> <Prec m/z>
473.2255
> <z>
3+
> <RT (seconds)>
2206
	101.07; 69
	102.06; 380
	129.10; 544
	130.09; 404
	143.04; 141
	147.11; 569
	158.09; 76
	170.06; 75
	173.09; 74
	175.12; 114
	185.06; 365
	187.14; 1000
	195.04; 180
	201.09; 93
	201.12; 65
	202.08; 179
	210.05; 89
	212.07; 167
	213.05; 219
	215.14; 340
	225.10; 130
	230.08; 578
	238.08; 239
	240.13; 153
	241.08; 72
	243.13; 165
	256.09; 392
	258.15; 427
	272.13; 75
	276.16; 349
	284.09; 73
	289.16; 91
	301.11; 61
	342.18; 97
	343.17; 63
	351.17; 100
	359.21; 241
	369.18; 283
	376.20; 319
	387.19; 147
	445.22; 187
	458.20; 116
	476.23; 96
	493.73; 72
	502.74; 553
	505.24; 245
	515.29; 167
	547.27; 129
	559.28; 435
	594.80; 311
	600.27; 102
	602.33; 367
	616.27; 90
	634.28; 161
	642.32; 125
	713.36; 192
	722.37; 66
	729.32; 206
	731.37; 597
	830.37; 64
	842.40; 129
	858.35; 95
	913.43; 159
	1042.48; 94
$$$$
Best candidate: DNALDRADAAEEK (confidence 0.99)
Modifications: none
Elemental formula: C56H92N18O25
Mass error: +4.6 ppm
Matched intensity: 43%
Backbone bonds with an ion: 8 of 12
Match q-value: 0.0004
Species: Caenorhabditis elegans
Residues the ladder does not order: D1-N2, R6-D8, A10-E11
Labelled peaks:
- imm(E), 102.06
- y1-H2O+, 129.10
- y1-NH3+, 130.09
- y1+, 147.11
- a2+, 202.08
- b2-H2O+, 212.07
- b2-NH3+, 213.05
- b2+, 230.08
- y2-H2O+, 258.15
- y2+, 276.16
- b3-NH3+, 284.09
- b3+, 301.11
- internal DRA, 343.17
- y3-H2O+, 387.19
- y8++, 445.22
- internal DRAD, 458.20
- y4+, 476.23
- y9-H2O++, 493.73
- y9++, 502.74
- y5+, 547.27
- y10++, 559.28
- y11++, 594.80

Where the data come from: The study covers Caenorhabditis elegans and Homo sapiens. The peptides come from proteins digested with trypsin. Instrument: Q Exactive HF, HCD.